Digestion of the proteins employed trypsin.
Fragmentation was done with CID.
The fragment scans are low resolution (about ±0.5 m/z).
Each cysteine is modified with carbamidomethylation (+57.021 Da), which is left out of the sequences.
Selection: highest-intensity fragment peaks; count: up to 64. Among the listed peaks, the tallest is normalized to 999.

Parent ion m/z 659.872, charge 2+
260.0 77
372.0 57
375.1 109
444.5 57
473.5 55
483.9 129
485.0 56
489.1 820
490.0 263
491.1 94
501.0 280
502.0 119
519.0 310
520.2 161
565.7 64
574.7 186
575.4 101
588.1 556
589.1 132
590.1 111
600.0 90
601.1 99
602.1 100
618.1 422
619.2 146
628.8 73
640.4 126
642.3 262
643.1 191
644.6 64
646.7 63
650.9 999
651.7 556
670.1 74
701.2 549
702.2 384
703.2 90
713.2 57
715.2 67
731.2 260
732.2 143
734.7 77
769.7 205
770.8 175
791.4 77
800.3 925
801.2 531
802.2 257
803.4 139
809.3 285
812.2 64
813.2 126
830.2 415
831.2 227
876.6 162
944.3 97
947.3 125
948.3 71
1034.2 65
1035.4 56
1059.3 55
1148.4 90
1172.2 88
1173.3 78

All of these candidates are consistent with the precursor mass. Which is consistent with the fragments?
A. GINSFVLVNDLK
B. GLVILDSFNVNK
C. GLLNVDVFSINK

GINSFVLVNDLK, candidate A.

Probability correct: 99%
Peak annotations: 260.0 = y2, 375.1 = y3, 489.1 = y4, 588.1 = y5, 701.2 = y6, 800.3 = y7, 947.3 = y8, 1148.4 = y10, 574.7 = y10^2, 372.0 = b4, 519.0 = b5, 618.1 = b6, 731.2 = b7, 830.2 = b8, 944.3 = b9, 1059.3 = b10, 565.7 = y10-H2O^2, 501.0 = b5-H2O, 601.1 = b6-NH3, 713.2 = b7-H2O, 812.2 = b8-H2O, 813.2 = b8-NH3, 650.9 = p-H2O^2, 490.0 = y4 13C, 589.1 = y5 13C, 619.2 = b6 13C, 732.2 = b7 13C, 801.2 = y7 13C, 831.2 = b8 13C, 948.3 = y8 13C